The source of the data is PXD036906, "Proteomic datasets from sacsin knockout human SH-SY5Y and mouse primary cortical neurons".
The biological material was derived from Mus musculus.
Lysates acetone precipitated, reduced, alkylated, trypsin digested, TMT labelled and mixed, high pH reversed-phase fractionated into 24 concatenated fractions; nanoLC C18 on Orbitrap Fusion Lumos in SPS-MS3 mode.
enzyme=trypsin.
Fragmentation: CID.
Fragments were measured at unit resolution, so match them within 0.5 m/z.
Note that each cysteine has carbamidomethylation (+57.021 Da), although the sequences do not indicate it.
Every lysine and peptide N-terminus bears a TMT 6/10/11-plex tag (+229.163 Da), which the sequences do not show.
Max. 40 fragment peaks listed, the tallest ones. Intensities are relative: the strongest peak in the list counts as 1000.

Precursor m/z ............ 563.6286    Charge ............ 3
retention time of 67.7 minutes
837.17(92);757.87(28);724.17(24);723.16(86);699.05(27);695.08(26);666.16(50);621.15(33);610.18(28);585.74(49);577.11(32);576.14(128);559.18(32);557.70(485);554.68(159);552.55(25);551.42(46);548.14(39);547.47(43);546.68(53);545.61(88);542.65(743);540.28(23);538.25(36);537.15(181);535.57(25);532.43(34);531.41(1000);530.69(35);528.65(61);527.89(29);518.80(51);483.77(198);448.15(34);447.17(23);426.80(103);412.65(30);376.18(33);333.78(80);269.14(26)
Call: GIHEWNFGASSVR (confident)
Mods: only the fixed ones
Formula: C73[13C]4H114N21[15N]O21
Calculated monoisotopic mass: 1687.8633 Da
Error: +0.4 ppm
Bonds covered: 8 of 12
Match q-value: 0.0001
Taxon: Mus musculus
Neutral mass: 1687.864 Da
Annotation: b4++ (333.78); b5++ (426.80); y4 (448.15); b6++ (483.77); b3 (537.15); b3 M+1 (538.25); y6 (576.14); y6 M+1 (577.11); b8++ (585.74); b9++ (621.15); b4 (666.16); y7 (723.16); y7 M+1 (724.17); b12++ (757.87); y8 (837.17)